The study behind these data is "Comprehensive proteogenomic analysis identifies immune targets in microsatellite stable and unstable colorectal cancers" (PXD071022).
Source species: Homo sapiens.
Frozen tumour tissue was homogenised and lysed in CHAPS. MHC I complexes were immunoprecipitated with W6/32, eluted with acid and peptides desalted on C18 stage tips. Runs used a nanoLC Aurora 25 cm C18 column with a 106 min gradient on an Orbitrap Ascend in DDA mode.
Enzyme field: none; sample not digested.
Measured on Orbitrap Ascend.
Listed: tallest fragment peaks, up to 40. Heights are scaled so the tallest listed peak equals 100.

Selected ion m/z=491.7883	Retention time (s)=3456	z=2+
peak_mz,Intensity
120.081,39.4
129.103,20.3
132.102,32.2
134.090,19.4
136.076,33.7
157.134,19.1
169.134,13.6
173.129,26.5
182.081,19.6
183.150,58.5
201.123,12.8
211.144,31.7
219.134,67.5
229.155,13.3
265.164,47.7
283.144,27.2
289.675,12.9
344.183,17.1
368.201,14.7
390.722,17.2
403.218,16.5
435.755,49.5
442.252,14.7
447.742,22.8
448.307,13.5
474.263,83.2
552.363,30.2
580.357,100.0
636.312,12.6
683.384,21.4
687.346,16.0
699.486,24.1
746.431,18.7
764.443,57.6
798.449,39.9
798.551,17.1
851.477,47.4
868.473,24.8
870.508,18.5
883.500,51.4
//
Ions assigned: y1 +L at 132.102; y2 +S at 219.134; y4 +PS at 403.218; y8 at 883.500; y8²⁺ at 442.252; b5 at 580.357; b7 +PS at 764.443; b8 +S at 851.477; y2-H2O at 201.123; b7-H2O at 746.431; a2 at 169.134; a5 at 552.363
Top candidate: VPRNLPSSL - near certain
Mods: none
Elemental formula: C43H75N13O13
Mass error: +1.3 ppm
Explained intensity: 38%
Bonds covered: 4 of 8
From protein: Toll-like receptor 9 (TLR9, Q9NR96)
Protein positions: 214-222
Species: Homo sapiens
Precursor neutral mass: 981.562 Da